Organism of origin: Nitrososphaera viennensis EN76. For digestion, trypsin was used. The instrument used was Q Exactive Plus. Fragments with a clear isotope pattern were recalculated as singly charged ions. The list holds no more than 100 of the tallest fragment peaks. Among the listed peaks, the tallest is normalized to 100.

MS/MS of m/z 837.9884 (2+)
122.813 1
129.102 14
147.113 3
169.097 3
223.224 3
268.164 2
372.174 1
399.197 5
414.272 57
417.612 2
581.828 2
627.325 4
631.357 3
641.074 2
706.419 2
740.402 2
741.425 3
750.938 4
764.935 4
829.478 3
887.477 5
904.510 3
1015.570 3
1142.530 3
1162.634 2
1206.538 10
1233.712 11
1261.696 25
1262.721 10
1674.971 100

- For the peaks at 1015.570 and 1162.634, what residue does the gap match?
  Spacing 147.064 -> phenylalanine (F), residue mass 147.068.

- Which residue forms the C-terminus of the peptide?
  Lysine, K.

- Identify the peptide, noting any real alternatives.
  RAVANDIFKFVPAVK
Match confidence: 0.99

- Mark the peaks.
  precursor 1674.971 | y4 414.272 | b11 1261.696 | y1-H2O 129.102 | a11 1233.712 | b8 887.477 | b6 627.325 | y14-H2O++ 750.938 | b14++ 764.935 | PA internal 169.097 | b9 1015.570 | b11++ 631.357 | precursor-NH3++ 829.478 | y1 147.113 | VPA internal 268.164 | b7 740.402 | b10 1162.634 | b10++ 581.828

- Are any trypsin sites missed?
  Number missed: 2, directly after R1 and K9.